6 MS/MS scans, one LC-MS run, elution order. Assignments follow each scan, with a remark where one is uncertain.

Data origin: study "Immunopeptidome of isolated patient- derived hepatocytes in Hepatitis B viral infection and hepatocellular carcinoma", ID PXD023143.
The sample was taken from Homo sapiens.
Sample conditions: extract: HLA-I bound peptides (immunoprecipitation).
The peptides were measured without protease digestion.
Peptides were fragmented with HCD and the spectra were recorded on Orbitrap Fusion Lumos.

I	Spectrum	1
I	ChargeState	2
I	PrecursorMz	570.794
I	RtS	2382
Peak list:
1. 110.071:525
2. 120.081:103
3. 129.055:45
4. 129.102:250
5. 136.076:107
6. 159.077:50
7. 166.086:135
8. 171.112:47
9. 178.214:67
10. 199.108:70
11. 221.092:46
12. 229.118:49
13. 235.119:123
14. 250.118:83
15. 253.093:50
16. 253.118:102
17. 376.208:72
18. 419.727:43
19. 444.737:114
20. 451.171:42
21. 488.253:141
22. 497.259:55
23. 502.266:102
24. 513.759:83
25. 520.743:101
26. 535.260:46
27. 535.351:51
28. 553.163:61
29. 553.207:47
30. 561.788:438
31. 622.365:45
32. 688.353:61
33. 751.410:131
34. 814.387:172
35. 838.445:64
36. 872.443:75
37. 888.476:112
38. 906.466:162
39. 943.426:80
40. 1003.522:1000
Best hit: HPARPTVESF [80%]
Peak annotations:
ion	m/z
immonium H	110.071
immonium F	120.081
y1	166.086
internal-PT-CO	171.112
internal-PT	199.108
internal-VE	229.118
b2	235.119
y2	253.118
b8 2+	444.737
b9 2+	488.253
y9 2+	502.266
precursor-H2O 2+	561.788
internal-PARPTV	622.365
b8	888.476
y8	906.466
y9	1003.522

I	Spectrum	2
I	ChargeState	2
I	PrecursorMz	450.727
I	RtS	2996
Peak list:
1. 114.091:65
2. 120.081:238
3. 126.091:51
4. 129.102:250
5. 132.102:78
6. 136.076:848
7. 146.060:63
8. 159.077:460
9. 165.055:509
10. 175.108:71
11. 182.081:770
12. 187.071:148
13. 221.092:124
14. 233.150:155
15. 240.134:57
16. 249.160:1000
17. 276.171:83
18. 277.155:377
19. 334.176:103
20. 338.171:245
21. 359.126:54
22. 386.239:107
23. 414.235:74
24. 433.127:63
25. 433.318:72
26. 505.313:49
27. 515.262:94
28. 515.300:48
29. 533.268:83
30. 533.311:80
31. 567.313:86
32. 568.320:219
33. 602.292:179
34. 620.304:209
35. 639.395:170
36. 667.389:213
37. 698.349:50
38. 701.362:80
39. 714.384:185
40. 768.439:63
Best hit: DAFKASVY [95%]
Peak annotations:
ion	m/z
immonium F	120.081
immonium Y	136.076
a2	159.077
y1	182.081
b2	187.071
internal-FK	276.171
internal-KASV	386.239
b5-H2O	515.262
b5	533.268
y5	567.313
b6-H2O	602.292
b6	620.304
b7-H2O	701.362
y6	714.384

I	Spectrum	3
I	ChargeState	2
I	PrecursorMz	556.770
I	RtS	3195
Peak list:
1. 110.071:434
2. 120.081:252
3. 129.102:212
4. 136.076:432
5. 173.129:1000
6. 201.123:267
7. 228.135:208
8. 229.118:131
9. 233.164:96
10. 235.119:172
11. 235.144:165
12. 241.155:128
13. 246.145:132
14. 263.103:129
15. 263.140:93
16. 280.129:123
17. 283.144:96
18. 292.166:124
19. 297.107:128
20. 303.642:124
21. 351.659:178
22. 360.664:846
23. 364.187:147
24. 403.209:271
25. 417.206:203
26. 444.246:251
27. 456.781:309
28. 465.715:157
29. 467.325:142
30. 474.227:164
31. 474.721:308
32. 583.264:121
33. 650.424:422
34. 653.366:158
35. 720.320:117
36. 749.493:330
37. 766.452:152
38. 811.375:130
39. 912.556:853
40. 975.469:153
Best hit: HPSFHNINF [90%]
Peak annotations:
ion	m/z
immonium H	110.071
immonium F	120.081
b2	235.119
y2-NH3	263.103
y2	280.129
b5 2+	303.642
b6-H2O 2+	351.659
b6 2+	360.664
b7 2+	417.206
b8-NH3 2+	465.715
b8 2+	474.227
internal-PSFHN	583.264
b6	720.320
y8	975.469

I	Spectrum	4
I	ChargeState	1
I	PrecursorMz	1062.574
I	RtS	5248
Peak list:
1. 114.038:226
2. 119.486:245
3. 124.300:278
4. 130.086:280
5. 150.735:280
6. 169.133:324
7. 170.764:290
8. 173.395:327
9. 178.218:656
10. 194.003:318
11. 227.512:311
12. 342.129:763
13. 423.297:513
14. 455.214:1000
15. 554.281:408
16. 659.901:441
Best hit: PEDIVTYIL [65%]
Peak annotations:
ion	m/z
b3	342.129
b4	455.214
b5	554.281

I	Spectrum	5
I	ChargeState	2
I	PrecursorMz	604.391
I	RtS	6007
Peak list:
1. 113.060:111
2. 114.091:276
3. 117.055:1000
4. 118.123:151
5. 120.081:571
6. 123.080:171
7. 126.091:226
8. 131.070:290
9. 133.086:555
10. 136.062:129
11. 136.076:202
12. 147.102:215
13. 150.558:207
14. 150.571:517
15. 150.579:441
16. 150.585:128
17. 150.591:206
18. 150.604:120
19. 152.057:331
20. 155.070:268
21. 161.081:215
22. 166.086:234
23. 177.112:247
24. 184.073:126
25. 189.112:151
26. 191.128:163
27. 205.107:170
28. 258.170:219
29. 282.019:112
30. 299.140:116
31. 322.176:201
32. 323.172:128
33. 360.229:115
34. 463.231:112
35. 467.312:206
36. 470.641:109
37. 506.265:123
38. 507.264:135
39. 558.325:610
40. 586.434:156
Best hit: no confident match

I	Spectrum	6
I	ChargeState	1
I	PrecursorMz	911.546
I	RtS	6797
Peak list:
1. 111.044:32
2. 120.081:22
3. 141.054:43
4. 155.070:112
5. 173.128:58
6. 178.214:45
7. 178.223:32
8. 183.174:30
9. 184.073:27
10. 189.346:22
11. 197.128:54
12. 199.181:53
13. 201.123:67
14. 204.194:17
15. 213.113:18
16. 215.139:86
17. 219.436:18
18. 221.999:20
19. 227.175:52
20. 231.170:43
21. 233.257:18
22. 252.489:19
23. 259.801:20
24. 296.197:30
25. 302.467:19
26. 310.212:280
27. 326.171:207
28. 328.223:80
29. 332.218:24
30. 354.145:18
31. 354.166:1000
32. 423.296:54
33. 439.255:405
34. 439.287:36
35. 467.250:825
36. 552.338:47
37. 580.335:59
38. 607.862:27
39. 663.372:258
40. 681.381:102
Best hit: (pyro)-QEILLTIV [80%]
Peak annotations:
ion	m/z
internal-LT-H2O	197.128
internal-IL-CO	199.181
internal-LT	215.139
internal-IL	227.175
y2	231.170
internal-LLT-H2O	310.212
a3	326.171
internal-LLT	328.223
y3	332.218
b3	354.166
a4	439.255
b4	467.250
a5	552.338
b5	580.335
b6-H2O	663.372
b6	681.381